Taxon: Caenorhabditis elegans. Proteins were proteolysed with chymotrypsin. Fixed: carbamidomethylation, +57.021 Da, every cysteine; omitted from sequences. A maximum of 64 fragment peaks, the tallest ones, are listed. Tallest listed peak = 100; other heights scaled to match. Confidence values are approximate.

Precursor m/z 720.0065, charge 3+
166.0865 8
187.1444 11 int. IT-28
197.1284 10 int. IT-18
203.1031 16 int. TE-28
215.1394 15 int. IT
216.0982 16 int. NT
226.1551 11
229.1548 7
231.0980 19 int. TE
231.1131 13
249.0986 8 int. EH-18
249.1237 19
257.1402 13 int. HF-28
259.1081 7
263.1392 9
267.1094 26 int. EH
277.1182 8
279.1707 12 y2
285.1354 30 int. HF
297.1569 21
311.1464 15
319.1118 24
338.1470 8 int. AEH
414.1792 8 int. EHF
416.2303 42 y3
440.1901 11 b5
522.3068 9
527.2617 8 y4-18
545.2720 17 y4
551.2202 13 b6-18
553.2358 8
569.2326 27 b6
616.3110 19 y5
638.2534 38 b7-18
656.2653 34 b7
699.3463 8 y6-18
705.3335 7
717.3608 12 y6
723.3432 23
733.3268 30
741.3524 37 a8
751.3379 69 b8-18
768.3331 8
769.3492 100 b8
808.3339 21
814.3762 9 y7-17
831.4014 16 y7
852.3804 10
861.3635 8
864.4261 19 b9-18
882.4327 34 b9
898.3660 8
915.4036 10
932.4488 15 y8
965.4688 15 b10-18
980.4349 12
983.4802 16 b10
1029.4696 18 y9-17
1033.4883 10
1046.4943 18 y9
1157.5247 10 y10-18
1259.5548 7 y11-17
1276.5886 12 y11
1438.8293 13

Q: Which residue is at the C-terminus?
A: Residue: leucine or isoleucine (L/I).

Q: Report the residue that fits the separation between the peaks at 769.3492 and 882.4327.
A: A gap of 113.0835 fits leucine or isoleucine (L/I), residue mass 113.0841.

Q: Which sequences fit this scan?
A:
1. GSGHTESIITENTNTAEHFL [confident]

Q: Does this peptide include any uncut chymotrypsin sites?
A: After F19; 1 in total.

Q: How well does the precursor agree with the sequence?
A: The deviation from the calculated m/z of 720.0064 is +0.1 ppm.